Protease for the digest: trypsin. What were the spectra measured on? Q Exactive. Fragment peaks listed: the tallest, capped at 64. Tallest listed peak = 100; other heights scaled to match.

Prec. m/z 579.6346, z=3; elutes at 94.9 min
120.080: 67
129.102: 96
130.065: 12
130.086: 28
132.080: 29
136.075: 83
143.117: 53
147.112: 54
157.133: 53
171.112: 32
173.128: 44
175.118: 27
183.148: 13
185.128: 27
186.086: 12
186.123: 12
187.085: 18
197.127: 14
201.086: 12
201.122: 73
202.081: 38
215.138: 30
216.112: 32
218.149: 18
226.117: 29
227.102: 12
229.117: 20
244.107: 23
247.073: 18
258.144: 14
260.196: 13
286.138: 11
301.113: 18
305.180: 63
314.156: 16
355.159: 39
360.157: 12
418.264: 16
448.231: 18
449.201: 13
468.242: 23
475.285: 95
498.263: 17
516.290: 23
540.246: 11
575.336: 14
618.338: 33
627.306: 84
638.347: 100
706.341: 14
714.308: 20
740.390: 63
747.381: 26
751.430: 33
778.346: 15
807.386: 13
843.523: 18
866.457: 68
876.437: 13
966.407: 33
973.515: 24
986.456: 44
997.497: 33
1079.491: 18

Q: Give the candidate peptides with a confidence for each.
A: SGKPQELMDLYGISAK
ID confidence: very high, 99%

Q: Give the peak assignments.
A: 129.102 y1-H2O, 130.086 y1-NH3, 136.075 imm Y, 143.117 internal GI-CO, 147.112 y1, 171.112 internal GI, 186.123 internal GK, 201.122 y2-NH3, 218.149 y2, 226.117 internal PQ, 229.117 internal DL, 247.073 internal MD, 258.144 internal GIS, 305.180 y3, 314.156 b6^2+, 355.159 internal PQE, 360.157 internal LMD, 418.264 y4, 449.201 internal DLYG, 468.242 internal PQEL, 475.285 y5, 498.263 b5, 627.306 b6, 638.347 y6, 714.308 internal PQELMD, 740.390 b7, 751.430 y7, 866.457 y8, 986.456 b9, 997.497 y9

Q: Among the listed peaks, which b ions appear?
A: b5, b6, b7 and b9.